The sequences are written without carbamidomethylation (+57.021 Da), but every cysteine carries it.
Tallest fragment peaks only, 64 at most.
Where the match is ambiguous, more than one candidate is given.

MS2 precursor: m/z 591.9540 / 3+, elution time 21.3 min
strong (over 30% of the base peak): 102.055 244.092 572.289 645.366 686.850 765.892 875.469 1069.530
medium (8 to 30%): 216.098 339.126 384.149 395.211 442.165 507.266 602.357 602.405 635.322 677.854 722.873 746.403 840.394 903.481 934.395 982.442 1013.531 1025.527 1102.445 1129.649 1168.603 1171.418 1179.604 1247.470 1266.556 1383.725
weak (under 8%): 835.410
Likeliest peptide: NESAGFVGHETATNIAR
Posterior probability: 0.90
Alternatives: n/a
Precursor mass error: -2.3 ppm; Intensity explained: 64%; From protein: Late embryogenesis abundant protein D-34-like isoform X1 (LOC101495601, A0A1S3DX03); Position in protein: 66-82; Order taken from the database: N1-E2, S3-A4, G5-F6, G8-H9, A12-R17
Identified fragments: 102.055: imm E; 216.098: a2; 244.092: b2; 384.149: b4-H2O; 442.165: b5-NH3; 645.366: y6; 677.854: y13-H2O++; 686.850: y13++; 746.403: y7; 765.892: y15++; 875.469: y8; 1069.530: y10; 1168.603: y11

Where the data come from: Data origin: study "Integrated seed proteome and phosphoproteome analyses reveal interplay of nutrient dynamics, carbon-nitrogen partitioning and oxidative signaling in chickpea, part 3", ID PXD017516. Derived from Cicer arietinum. Cleaved with trypsin. Acquisition instrument: TripleTOF 6600.